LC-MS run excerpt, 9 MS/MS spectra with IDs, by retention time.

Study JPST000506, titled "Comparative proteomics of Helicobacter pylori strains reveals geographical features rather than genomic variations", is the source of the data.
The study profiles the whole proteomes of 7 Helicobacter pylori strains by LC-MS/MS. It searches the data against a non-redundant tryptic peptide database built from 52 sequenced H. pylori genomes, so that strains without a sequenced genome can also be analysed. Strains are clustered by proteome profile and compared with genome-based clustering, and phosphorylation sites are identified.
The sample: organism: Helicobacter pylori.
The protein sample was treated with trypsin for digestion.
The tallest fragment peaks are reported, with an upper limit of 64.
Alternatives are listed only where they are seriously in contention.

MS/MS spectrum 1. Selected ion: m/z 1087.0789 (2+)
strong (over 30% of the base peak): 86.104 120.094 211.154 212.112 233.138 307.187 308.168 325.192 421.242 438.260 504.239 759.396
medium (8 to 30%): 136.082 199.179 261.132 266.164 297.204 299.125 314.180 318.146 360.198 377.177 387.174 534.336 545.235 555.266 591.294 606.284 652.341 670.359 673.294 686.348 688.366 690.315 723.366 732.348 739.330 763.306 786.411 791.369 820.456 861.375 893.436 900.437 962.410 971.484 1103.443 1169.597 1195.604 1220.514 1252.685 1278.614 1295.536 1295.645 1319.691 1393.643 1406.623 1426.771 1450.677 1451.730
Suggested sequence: NPLLIPVSSGPYVIASFDVGK (90%)
Mass error: -18.3 ppm
Order taken from the database: N1-P2, I5-V7, P11-I14, S16-K21
Ions assigned: 212.112: b2, 297.204: a3, 307.187: b3-H2O, 308.168: b3-NH3, 318.146: int(GPY), 325.192: b3, 360.198: int(PYV), 421.242: b4-NH3, 438.260: b4, 534.336: b5-NH3, 652.341: y6, 670.359: y13²⁺, 723.366: y7, 1195.604: y11, 1252.685: y12, 1319.691: b13-H2O, 1426.771: y14

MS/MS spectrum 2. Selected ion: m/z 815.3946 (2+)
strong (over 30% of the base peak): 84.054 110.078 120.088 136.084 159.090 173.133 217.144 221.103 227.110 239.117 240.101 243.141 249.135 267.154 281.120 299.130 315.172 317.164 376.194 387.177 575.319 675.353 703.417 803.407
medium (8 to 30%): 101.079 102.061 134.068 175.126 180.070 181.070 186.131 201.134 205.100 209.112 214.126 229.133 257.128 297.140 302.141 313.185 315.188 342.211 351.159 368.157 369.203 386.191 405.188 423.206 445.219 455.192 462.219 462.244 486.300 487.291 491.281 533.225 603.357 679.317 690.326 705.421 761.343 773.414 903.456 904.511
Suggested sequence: FEQQFFIDLWEK (90%)
Mass error: -7.9 ppm
Order taken from the database: F1-Q3, W10-K12
Ions assigned: 159.090: imm. W, 387.177: b3-H2O, 405.188: b3, 445.219: y3-NH3, 462.244: y3, 533.225: b4, 575.319: y4, 690.326: y5, 803.407: y6

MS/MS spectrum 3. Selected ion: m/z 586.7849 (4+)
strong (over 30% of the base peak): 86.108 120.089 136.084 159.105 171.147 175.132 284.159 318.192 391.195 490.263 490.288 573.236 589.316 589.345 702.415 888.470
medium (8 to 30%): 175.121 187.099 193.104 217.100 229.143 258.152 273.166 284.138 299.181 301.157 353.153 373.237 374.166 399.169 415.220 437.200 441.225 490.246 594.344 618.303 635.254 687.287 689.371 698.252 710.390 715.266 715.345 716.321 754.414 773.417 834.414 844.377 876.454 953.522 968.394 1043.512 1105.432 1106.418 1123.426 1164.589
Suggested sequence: VAFMPWNGYNFEDAIVVSER (90%)
Mass error: +4.7 ppm
Order taken from the database: V1-F3, M4-N10, F11-E12, D13-A14, S18-E19
Ions assigned: 175.121: y1, 187.099: y3-H2O²⁺, 318.192: b3, 374.166: y3-NH3, 391.195: y3, 415.220: int(VVSE), 490.263: y4, 589.316: y5, 702.415: y6, 888.470: y8, 1164.589: y10

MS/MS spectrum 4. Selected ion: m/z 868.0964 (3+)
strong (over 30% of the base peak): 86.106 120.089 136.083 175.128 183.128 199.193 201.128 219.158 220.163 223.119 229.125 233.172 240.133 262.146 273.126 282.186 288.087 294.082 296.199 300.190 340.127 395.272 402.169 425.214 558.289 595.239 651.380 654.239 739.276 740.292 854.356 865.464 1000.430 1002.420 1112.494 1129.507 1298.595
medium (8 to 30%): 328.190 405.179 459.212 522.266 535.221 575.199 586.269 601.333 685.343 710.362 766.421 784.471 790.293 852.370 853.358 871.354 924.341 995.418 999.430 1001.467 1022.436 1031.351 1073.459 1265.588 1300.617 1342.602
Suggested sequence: ILSVVSGQEFNYDGDIVDLLYDK (90%)
Mass error: -6.8 ppm
Order taken from the database: I1-Q8, E9-I16, D22-K23
Ions assigned: 262.146: y2, 296.199: b3-H2O, 395.272: b4-H2O, 425.214: y3, 651.380: y5, 766.421: y6, 784.471: b8, 865.464: y7

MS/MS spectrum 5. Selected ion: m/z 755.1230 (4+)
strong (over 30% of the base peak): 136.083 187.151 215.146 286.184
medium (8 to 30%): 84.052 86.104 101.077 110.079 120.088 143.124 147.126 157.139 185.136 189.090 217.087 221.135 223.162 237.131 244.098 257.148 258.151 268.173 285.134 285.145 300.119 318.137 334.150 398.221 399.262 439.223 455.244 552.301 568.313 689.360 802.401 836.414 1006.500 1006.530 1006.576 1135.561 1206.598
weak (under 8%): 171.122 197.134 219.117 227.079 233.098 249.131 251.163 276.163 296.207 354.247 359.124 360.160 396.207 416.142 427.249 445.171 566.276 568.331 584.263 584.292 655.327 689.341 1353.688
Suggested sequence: TIALVGLGDQDTYSETFAEGIFHIYEK (90%)
Mass error: -2.5 ppm
Order taken from the database: T1-I2, V5-T16, G20-I21, E26-K27
Ions assigned: 187.151: a2, 197.134: b2-H2O, 215.146: b2, 258.151: y2-H2O, 268.173: b3-H2O, 276.163: y2, 286.184: b3, 359.124: int(DQD), 398.221: int(IFH), 399.262: b4, 416.142: int(GDQD), 439.223: y3, 455.244: int(GIFH), 552.301: y4, 568.313: y9²⁺, 689.360: y5, 836.414: y6, 1006.500: prec³⁺, 1006.530: y8, 1135.561: y9, 1206.598: y10, 1353.688: y11

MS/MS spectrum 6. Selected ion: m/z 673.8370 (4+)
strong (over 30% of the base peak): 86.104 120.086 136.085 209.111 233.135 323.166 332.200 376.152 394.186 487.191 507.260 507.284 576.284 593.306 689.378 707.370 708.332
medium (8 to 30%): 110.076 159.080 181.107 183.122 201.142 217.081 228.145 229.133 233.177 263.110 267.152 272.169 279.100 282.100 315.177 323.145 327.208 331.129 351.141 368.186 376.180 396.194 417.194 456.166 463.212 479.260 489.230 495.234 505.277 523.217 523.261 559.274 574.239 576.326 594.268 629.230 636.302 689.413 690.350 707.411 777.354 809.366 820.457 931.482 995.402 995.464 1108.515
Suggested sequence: AHNALSLIEPYDFIIDATDNFNAK (99%)
Mass error: +0.3 ppm
Order taken from the database: A1-H2, S6-L7, E9-I14, D16-A17, N22-K24
Ions assigned: 181.107: a2, 209.111: b2, 217.081: int(TD), 279.100: int(YD), 315.177: y3-NH3, 323.145: b3, 331.129: int(TDN), 332.200: y3, 376.152: int(PYD), 376.180: b4-H2O, 394.186: b4, 396.194: y7-H2O²⁺, 479.260: y4, 489.230: y9-H2O²⁺, 507.260: b5, 523.217: int(PYDF), 576.284: b6-H2O, 593.306: y5, 636.302: int(PYDFI), 689.378: b7-H2O, 690.350: b7-NH3, 707.370: b7, 708.332: y6, 809.366: y7, 820.457: b8, 931.482: b9-H2O, 995.464: y9, 1108.515: y10

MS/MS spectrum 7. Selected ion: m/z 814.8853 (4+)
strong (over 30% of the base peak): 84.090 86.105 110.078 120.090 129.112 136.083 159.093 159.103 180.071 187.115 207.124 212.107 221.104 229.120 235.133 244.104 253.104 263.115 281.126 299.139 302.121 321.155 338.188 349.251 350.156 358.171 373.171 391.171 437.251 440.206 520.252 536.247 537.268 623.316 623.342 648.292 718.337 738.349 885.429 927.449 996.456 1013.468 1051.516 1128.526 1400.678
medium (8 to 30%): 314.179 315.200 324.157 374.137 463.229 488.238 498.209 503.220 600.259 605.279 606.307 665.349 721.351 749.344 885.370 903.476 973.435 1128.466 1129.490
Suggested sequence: KSPNSFGFVSPHDIGQMWIDQFDWVYR (90%)
Mass error: -3.5 ppm
Order taken from the database: K1-G7, F8-S10, P11-D13, I14-I19, Y26-R27
Ions assigned: 129.112: imm. R, 159.093: imm. W, 281.126: int(SPN-H2O), 299.139: int(SPN), 321.155: y2-NH3, 338.188: y2, 437.251: y3, 463.229: int(PHDI), 503.220: int(PNSFG), 520.252: int(PHDIG), 606.307: y4-NH3, 623.342: y4, 718.337: b7, 721.351: y5-NH3, 738.349: y5, 885.429: y6, 996.456: y7-NH3, 1013.468: y7, 1051.516: b10, 1128.526: y8, 1400.678: b13

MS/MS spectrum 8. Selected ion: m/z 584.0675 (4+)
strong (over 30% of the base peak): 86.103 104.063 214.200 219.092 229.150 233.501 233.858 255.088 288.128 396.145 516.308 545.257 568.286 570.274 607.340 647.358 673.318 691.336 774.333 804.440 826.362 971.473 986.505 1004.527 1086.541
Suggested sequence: KLGSMSSLISMIPGLGNMANALK (90%)
Mass error: +3.9 ppm
Order taken from the database: K1-S7, I9-S10, I12-N17, A19-K23
Ions assigned: 516.308: y5, 568.286: b11²⁺, 647.358: y6, 673.318: b7-H2O, 691.336: b7, 804.440: b8, 971.473: y10-NH3, 986.505: b10-H2O, 1004.527: b10

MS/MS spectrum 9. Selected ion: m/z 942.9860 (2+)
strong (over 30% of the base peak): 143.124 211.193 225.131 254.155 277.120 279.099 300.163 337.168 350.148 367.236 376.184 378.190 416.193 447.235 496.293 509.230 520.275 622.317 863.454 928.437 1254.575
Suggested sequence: ELGIAFIDYLQLMSGSK (90%)
Mass error: -6.8 ppm
Order taken from the database: E1-Y9, L10-Q11, S14-K17
Ions assigned: 376.184: int(FID), 378.190: y4, 509.230: y5, 622.317: y6, 863.454: y8